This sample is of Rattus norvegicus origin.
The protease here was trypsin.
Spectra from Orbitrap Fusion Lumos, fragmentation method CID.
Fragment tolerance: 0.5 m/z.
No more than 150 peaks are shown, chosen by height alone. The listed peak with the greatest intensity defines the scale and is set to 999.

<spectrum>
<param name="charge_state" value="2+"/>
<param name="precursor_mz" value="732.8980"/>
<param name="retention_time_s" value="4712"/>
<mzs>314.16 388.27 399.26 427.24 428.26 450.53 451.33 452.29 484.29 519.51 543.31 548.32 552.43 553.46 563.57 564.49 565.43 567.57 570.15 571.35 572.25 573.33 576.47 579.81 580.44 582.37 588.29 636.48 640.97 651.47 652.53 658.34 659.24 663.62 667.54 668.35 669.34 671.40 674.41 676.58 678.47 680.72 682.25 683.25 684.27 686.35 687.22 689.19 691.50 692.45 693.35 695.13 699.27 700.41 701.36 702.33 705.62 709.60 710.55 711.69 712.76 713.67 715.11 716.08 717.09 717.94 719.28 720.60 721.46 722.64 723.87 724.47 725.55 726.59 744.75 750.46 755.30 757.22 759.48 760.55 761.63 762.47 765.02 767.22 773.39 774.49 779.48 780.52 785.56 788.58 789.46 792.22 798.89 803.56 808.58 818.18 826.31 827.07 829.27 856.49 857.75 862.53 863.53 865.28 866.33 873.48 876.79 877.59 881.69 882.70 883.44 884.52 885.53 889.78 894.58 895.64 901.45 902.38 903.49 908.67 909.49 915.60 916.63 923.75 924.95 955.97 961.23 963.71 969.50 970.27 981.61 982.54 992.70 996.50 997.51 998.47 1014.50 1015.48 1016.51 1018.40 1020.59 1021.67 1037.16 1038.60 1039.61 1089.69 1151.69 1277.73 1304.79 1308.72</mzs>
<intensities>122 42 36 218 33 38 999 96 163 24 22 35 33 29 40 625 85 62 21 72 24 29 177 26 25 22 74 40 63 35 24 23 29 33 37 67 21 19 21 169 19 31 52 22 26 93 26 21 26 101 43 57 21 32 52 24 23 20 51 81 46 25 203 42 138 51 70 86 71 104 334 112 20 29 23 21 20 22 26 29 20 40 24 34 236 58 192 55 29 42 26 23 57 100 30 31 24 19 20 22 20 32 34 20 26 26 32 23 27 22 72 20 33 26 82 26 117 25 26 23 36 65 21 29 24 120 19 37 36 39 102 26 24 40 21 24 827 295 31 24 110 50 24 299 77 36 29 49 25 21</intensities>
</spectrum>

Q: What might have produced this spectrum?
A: (+42.01)-AAEIGSDSQLK(+304.21)
Est. probability: 99%

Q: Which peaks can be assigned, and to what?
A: 314.16 is b_3 | 399.26 is a_4 | 427.24 is b_4 | 428.26 is b_4 iso1 | 451.33 is y_1 | 452.29 is y_1 iso1 | 484.29 is b_5 | 564.49 is y_2 | 565.43 is y_2 iso1 | 571.35 is b_6 | 572.25 is b_6 iso1 | 576.47 is y_8(2+) | 668.35 is b_7-H2O | 669.34 is b_7-H2O iso1 | 676.58 is y_10(2+) | 686.35 is b_7 | 687.22 is b_7 iso1 | 692.45 is y_3 | 693.35 is y_3 iso1 | 723.87 is precursor-H2O(2+) | 755.30 is b_8-H2O | 762.47 is y_4-NH3 | 773.39 is b_8 | 774.49 is b_8 iso1 | 779.48 is y_4 | 780.52 is y_4 iso1 | 883.44 is b_9-H2O | 894.58 is y_5 | 895.64 is y_5 iso1 | 901.45 is b_9 | 902.38 is b_9 iso1 | 981.61 is y_6 | 982.54 is y_6 iso1 | 996.50 is b_10-H2O | 1014.50 is b_10 | 1015.48 is b_10 iso1 | 1020.59 is y_7-H2O | 1038.60 is y_7 | 1039.61 is y_7 iso1 | 1151.69 is y_8

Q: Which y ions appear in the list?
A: y1, y2, y3, y4, y5, y6, y7, y8 and y10.

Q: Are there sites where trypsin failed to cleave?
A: Missed sites: 0.